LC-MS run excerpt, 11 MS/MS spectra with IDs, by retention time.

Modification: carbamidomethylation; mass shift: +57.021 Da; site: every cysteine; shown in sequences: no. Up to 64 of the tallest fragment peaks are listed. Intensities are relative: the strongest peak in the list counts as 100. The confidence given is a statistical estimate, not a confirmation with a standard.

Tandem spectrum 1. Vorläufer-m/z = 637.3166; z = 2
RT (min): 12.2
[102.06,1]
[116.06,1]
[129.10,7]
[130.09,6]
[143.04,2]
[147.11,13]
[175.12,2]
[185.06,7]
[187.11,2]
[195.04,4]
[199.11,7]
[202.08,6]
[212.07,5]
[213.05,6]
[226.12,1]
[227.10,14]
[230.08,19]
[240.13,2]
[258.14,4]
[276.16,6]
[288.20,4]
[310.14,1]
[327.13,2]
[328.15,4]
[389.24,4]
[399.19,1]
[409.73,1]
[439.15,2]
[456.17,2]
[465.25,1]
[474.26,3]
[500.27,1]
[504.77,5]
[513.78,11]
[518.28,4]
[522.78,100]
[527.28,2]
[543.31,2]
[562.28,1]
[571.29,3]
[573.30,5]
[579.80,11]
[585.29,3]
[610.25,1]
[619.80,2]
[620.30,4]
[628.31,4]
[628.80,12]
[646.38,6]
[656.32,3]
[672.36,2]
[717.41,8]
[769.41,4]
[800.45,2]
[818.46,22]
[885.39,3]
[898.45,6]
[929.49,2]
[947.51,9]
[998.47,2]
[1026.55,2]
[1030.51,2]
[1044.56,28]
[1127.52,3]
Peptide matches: {"DNPETAKEIEK": "near certain"}
Intensity explained: 86%
Peak annotations: 102.06 = imm. E, 129.10 = y1-H2O, 130.09 = y1-NH3, 147.11 = y1, 199.11 = int(PE-CO), 202.08 = a2, 212.07 = b2-H2O, 213.05 = b2-NH3, 227.10 = int(PE), 230.08 = b2, 258.14 = y2-H2O, 276.16 = y2, 310.14 = int(PET-H2O), 327.13 = b3, 328.15 = int(PET), 389.24 = y3, 399.19 = int(PETA), 409.73 = y7²⁺, 439.15 = b4-NH3, 456.17 = b4, 465.25 = y8-H2O²⁺, 474.26 = y8²⁺, 500.27 = y4-H2O, 513.78 = y9-H2O²⁺, 518.28 = y4, 522.78 = y9²⁺, 527.28 = int(PETAK), 571.29 = y10-NH3²⁺, 579.80 = y10²⁺, 610.25 = b6-H2O, 628.31 = precursor-H2O²⁺, 628.80 = precursor-NH3²⁺, 646.38 = y5, 656.32 = int(PETAKE), 717.41 = y6, 800.45 = y7-H2O, 818.46 = y7, 885.39 = b8, 929.49 = y8-H2O, 947.51 = y8, 998.47 = b9, 1026.55 = y9-H2O, 1044.56 = y9, 1127.52 = b10

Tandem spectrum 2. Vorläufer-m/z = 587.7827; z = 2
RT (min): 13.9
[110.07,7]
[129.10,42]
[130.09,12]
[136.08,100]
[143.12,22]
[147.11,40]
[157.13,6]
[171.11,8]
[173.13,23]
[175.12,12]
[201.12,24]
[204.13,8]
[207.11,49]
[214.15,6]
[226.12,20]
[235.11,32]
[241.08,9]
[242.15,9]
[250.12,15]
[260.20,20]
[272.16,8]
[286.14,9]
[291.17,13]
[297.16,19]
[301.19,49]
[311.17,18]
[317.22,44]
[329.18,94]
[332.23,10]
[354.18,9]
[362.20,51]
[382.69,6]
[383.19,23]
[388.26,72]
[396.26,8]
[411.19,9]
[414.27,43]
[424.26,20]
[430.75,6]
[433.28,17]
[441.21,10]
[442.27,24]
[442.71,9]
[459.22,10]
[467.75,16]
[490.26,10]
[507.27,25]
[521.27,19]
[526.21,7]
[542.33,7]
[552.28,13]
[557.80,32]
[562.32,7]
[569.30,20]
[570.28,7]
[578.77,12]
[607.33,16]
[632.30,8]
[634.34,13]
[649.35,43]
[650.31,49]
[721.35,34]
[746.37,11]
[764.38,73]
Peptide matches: {"(pyro)-QEGLDSETGKK": "near certain"}
Intensity explained: 23%
Peak annotations: 129.10 = y1-H2O, 130.09 = y1-NH3, 147.11 = y1, 241.08 = b2, 332.23 = y3, 382.69 = y7²⁺, 383.19 = a4, 411.19 = b4, 433.28 = y4, 467.75 = y9²⁺, 526.21 = b5, 562.32 = y5, 578.77 = precursor-H2O²⁺, 649.35 = y6, 746.37 = y7-H2O, 764.38 = y7

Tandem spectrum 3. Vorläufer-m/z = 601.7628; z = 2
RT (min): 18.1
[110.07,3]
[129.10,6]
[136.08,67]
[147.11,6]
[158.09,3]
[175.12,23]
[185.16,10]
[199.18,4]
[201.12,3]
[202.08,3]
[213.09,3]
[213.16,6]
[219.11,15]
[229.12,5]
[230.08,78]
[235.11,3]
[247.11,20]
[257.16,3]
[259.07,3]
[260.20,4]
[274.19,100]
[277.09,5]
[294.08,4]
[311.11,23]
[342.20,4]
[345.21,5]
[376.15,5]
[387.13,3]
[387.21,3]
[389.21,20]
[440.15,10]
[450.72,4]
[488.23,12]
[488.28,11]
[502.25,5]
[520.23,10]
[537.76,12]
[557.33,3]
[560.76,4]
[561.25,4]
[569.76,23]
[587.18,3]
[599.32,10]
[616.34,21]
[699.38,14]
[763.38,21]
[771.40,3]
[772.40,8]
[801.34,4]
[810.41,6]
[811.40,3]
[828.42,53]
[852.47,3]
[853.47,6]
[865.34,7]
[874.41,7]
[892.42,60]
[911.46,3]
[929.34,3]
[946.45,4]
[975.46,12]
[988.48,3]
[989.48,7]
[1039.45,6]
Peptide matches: {"YM(ox)EM(ox)QVDVR": "near certain"}
Intensity explained: 68%
Peak annotations: 136.08 = imm. Y, 158.09 = y1-NH3, 175.12 = y1, 247.11 = b2-CH4SO, 257.16 = y2-NH3, 259.07 = int(M(ox)E-H2O), 274.19 = y2, 277.09 = int(M(ox)E), 311.11 = b2, 376.15 = b3-CH4SO, 389.21 = y3, 440.15 = b3, 488.23 = y8-CH4SO²⁺, 488.28 = y4, 520.23 = y8²⁺, 569.76 = precursor-CH4SO²⁺, 587.18 = b4, 616.34 = y5, 699.38 = y6-CH4SO, 763.38 = y6, 828.42 = y7-CH4SO, 865.34 = b7-CH4SO, 874.41 = y7-H2O, 892.42 = y7, 929.34 = b7, 975.46 = y8-CH4SO, 1039.45 = y8

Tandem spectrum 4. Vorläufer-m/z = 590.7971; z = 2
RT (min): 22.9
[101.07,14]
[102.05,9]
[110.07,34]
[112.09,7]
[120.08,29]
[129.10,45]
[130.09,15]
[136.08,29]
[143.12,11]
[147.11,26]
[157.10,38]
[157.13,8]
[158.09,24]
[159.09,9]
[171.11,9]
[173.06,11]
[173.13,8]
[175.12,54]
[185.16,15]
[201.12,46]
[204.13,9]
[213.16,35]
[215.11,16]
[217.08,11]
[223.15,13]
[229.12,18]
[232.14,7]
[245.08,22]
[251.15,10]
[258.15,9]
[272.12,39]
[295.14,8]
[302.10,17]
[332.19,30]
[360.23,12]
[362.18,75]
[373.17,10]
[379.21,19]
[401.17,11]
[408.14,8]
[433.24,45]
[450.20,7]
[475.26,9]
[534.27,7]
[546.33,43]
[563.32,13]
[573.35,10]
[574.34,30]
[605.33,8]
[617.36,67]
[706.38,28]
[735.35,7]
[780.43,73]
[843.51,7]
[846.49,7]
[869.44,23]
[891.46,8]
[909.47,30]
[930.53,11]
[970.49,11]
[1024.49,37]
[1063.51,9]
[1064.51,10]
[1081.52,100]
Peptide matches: {"VGDEYALTGQK": "near certain"}
Intensity explained: 54%
Peak annotations: 101.07 = imm. Q, 102.05 = imm. E, 129.10 = a2, 130.09 = y1-NH3, 136.08 = imm. Y, 147.11 = y1, 157.10 = b2, 173.06 = int(GD), 217.08 = int(DE-CO), 245.08 = int(DE), 258.15 = y2-NH3, 272.12 = b3, 302.10 = int(GDE), 332.19 = y3, 373.17 = a4, 401.17 = b4, 408.14 = int(DEY), 433.24 = y4, 546.33 = y5, 617.36 = y6, 780.43 = y7, 891.46 = y8-H2O, 909.47 = y8, 1024.49 = y9, 1063.51 = y10-H2O, 1064.51 = y10-H2O iso1, 1081.52 = y10

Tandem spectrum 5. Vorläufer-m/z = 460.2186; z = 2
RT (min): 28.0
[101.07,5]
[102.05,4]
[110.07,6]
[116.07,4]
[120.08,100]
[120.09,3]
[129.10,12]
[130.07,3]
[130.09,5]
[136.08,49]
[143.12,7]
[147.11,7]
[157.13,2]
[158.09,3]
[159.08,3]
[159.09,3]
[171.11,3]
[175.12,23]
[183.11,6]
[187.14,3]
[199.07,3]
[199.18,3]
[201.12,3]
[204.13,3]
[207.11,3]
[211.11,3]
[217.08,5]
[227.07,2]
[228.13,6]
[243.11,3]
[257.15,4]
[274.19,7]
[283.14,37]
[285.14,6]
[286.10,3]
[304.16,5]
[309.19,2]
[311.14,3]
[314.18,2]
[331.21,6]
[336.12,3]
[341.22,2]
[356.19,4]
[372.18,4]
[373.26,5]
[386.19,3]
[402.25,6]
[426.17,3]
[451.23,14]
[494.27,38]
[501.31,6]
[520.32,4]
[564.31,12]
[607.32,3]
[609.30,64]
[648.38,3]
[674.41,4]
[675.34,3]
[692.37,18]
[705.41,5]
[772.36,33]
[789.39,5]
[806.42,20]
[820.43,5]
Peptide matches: {"FYDYGVR": "near certain"}
Intensity explained: 59%
Peak annotations: 120.08 = imm. F, 136.08 = imm. Y, 158.09 = y1-NH3, 175.12 = y1, 274.19 = y2, 283.14 = a2, 311.14 = b2, 314.18 = y3-NH3, 331.21 = y3, 336.12 = int(DYG), 426.17 = b3, 494.27 = y4, 609.30 = y5, 772.36 = y6

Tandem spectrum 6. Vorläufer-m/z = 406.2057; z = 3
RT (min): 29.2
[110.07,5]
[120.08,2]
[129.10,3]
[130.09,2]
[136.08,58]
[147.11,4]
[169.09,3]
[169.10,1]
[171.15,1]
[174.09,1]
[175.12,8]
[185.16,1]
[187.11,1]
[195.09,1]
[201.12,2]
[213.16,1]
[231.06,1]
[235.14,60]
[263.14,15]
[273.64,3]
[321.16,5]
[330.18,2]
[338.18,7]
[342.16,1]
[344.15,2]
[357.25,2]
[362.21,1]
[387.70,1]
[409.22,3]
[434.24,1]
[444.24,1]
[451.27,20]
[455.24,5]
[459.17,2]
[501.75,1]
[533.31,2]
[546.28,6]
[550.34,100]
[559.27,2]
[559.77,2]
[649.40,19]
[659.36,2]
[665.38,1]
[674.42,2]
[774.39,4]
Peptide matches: {"VDDLDIHAYR": "very likely"}
Intensity explained: 31%
Peak annotations: 110.07 = imm. H, 136.08 = imm. Y, 175.12 = y1, 187.11 = a2, 273.64 = y4²⁺, 321.16 = y2-NH3, 330.18 = y5²⁺, 338.18 = y2, 344.15 = int(DDL), 387.70 = y6²⁺, 409.22 = y3, 444.24 = y7²⁺, 459.17 = int(DDLD), 501.75 = y8²⁺, 546.28 = y4, 559.27 = y9²⁺, 559.77 = y9²⁺ iso1, 659.36 = y5, 774.39 = y6
Likely co-fragmented peptide: HGFLPLK, 2+, precursor 406.24. Ions: 147.11 = y1, 195.09 = b2, 342.16 = b3, 357.25 = y3, 455.24 = b4, 665.38 = b6, 674.42 = y6

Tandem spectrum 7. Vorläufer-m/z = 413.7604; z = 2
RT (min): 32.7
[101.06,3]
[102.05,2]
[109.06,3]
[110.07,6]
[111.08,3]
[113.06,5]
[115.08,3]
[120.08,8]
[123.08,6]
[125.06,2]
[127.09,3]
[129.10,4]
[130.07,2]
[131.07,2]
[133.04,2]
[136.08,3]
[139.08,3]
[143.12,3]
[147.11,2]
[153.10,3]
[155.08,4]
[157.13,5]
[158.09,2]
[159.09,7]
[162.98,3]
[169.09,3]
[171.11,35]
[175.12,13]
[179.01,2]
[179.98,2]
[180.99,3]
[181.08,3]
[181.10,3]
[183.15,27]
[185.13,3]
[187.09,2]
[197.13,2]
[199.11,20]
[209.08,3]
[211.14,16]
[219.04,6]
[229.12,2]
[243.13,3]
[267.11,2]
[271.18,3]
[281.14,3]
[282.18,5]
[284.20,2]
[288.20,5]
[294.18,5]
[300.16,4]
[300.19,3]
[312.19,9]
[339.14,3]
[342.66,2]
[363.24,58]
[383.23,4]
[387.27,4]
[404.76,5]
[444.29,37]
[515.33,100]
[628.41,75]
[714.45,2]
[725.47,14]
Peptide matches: {"TPLAGVLR": "near certain"}
Intensity explained: 78%
Peak annotations: 157.13 = int(LA-CO), 158.09 = y1-NH3, 171.11 = a2, 175.12 = y1, 181.10 = b2-H2O, 183.15 = int(PL-CO), 185.13 = int(LA), 199.11 = b2, 211.14 = int(PL), 271.18 = y2-NH3, 282.18 = int(PLA), 284.20 = a3, 288.20 = y2, 294.18 = b3-H2O, 312.19 = b3, 363.24 = y7²⁺, 383.23 = b4, 387.27 = y3, 404.76 = precursor-H2O²⁺, 444.29 = y4, 515.33 = y5, 628.41 = y6, 725.47 = y7

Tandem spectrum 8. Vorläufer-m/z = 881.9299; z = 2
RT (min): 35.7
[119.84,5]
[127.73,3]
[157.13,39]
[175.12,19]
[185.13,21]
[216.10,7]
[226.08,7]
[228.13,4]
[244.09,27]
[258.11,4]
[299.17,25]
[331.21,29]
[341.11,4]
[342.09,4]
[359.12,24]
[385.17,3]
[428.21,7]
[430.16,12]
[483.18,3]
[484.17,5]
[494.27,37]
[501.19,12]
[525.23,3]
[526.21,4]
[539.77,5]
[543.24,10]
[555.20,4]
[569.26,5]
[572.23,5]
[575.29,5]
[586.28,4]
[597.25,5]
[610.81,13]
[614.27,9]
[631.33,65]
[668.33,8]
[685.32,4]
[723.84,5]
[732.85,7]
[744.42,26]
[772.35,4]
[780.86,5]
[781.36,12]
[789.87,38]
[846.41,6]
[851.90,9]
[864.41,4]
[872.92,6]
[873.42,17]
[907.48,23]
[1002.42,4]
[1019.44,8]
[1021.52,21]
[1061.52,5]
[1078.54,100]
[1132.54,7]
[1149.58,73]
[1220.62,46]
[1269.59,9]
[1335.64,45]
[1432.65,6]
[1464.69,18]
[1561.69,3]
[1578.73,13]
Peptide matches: {"AINEDAAGNYIHYGVR": "near certain"}
Intensity explained: 92%
Peak annotations: 157.13 = a2, 175.12 = y1, 185.13 = b2, 216.10 = int(NE-CO), 226.08 = int(NE-H2O), 228.13 = int(IN), 244.09 = int(NE), 258.11 = int(DAA), 299.17 = b3, 331.21 = y3, 341.11 = int(NED-H2O), 359.12 = int(NED), 428.21 = b4, 430.16 = int(NEDA), 494.27 = y4, 525.23 = b5-H2O, 526.21 = b5-NH3, 539.77 = y9²⁺, 543.24 = b5, 575.29 = y10²⁺, 586.28 = a6, 597.25 = b6-NH3, 610.81 = y11²⁺, 614.27 = b6, 631.33 = y5, 685.32 = b7, 723.84 = y13-H2O²⁺, 732.85 = y13²⁺, 744.42 = y6, 780.86 = y14-H2O²⁺, 781.36 = y14-NH3²⁺, 789.87 = y14²⁺, 846.41 = y15²⁺, 872.92 = precursor-H2O²⁺, 873.42 = precursor-NH3²⁺, 907.48 = y7, 1002.42 = b10-NH3, 1019.44 = b10, 1021.52 = y8, 1061.52 = y9-NH3, 1078.54 = y9, 1149.58 = y10, 1220.62 = y11, 1269.59 = b12, 1335.64 = y12, 1432.65 = b13, 1464.69 = y13, 1561.69 = y14-NH3, 1578.73 = y14

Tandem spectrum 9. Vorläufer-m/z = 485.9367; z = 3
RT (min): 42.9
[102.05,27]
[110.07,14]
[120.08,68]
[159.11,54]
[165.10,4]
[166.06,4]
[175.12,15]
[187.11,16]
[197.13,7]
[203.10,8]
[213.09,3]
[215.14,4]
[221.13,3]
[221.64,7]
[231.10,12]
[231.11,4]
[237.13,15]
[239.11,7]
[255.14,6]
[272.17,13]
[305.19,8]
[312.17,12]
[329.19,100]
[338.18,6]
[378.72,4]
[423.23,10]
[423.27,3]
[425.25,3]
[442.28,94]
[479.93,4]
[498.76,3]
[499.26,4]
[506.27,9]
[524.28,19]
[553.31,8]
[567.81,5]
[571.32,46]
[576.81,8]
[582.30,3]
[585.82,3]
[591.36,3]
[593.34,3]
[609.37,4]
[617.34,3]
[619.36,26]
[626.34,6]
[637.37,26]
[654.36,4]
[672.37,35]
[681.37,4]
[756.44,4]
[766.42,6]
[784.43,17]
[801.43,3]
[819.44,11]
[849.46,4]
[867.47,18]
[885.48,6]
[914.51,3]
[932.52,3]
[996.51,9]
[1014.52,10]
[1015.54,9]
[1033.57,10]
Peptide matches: {"SVVHTLFTEIGPR": "near certain"}
Intensity explained: 93%
Peak annotations: 102.05 = imm. E, 110.07 = imm. H, 120.08 = imm. F, 159.11 = a2, 165.10 = y3²⁺, 175.12 = y1, 187.11 = b2, 197.13 = int(TL-H2O), 203.10 = int(TE-CO), 213.09 = int(TE-H2O), 215.14 = int(TL), 221.64 = y4²⁺, 231.10 = int(TE), 237.13 = int(VH), 239.11 = int(HT), 255.14 = y2-NH3, 272.17 = y2, 312.17 = y3-NH3, 329.19 = y3, 338.18 = int(VHT), 423.23 = b4, 425.25 = y4-NH3, 442.28 = y4, 479.93 = precursor-H2O³⁺, 498.76 = b9-H2O²⁺, 499.26 = int(HTLF), 506.27 = b5-H2O, 524.28 = b5, 553.31 = y5-H2O, 571.32 = y5, 576.81 = y10-H2O²⁺, 585.82 = y10²⁺, 609.37 = a6, 619.36 = b6-H2O, 626.34 = y11-H2O²⁺, 637.37 = b6, 654.36 = y6-H2O, 672.37 = y6, 756.44 = a7, 766.42 = b7-H2O, 784.43 = b7, 801.43 = y7-H2O, 819.44 = y7, 867.47 = b8-H2O, 885.48 = b8, 914.51 = y8-H2O, 932.52 = y8, 996.51 = b9-H2O, 1014.52 = b9, 1033.57 = y9

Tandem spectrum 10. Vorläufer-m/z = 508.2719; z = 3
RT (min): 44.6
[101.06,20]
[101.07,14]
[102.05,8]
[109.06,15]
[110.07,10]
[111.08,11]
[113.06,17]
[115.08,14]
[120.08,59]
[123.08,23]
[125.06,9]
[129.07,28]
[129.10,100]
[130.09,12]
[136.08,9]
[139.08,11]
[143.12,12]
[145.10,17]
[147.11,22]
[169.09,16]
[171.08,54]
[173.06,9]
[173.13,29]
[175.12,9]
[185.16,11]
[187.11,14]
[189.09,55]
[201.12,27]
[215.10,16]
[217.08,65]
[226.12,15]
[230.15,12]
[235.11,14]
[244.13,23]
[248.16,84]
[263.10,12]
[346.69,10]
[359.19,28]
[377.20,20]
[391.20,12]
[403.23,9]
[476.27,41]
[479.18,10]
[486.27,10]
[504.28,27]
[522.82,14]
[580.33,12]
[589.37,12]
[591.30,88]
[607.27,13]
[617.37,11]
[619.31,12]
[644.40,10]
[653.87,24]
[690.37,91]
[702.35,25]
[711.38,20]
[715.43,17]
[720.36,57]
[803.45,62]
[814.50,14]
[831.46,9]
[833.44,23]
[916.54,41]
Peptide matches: {"TDFDKLIVDVETK": "near certain"}
Intensity explained: 69%
Peak annotations: 102.05 = imm. E, 120.08 = imm. F, 129.10 = y1-H2O, 130.09 = y1-NH3, 147.11 = y1, 187.11 = int(VD-CO), 189.09 = a2, 215.10 = int(VD), 217.08 = b2, 230.15 = y2-H2O, 235.11 = int(DF-CO), 244.13 = int(DK), 248.16 = y2, 263.10 = int(DF), 359.19 = y3-H2O, 377.20 = y3, 391.20 = int(FDK), 476.27 = y4, 479.18 = b4, 504.28 = int(FDKL), 522.82 = y9²⁺, 580.33 = y10²⁺, 591.30 = y5, 607.27 = b5, 653.87 = y11²⁺, 690.37 = y6, 702.35 = b6-H2O, 711.38 = y12²⁺, 720.36 = b6, 803.45 = y7, 833.44 = b7, 916.54 = y8

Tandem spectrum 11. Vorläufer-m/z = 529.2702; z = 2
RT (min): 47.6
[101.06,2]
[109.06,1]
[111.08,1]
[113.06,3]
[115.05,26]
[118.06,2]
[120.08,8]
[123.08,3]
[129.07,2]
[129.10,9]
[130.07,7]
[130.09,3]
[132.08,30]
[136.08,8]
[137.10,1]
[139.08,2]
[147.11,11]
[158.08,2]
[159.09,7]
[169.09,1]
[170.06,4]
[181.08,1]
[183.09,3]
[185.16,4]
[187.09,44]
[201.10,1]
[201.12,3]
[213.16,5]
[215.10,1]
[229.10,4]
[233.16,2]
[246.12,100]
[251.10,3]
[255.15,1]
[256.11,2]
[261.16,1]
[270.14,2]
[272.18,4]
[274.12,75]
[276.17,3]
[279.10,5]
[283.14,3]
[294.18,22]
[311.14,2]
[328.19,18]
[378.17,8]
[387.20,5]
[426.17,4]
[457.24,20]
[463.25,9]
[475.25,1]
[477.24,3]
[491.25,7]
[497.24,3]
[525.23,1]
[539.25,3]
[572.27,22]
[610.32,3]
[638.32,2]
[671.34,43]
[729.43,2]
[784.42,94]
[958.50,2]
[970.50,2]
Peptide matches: {"SWLVDYFK": "near certain"}
Intensity explained: 74%
Peak annotations: 120.08 = imm. F, 129.10 = y1-H2O, 130.09 = y1-NH3, 136.08 = imm. Y, 147.11 = y1, 159.09 = imm. W, 185.16 = int(LV-CO), 213.16 = int(LV), 215.10 = int(VD), 246.12 = a2, 251.10 = int(DY-CO), 256.11 = b2-H2O, 274.12 = b2, 276.17 = y2-H2O, 279.10 = int(DY), 283.14 = int(YF-CO), 294.18 = y2, 311.14 = int(YF), 328.19 = int(LVD), 378.17 = int(VDY), 387.20 = b3, 426.17 = int(DYF), 457.24 = y3, 477.24 = y7-NH3²⁺, 491.25 = int(LVDY), 525.23 = int(VDYF), 572.27 = y4, 671.34 = y5, 784.42 = y6, 970.50 = y7

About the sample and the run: The sample was digested using trypsin. Tandem mass spectra were obtained on Orbitrap Exploris 480 by means of HCD fragmentation.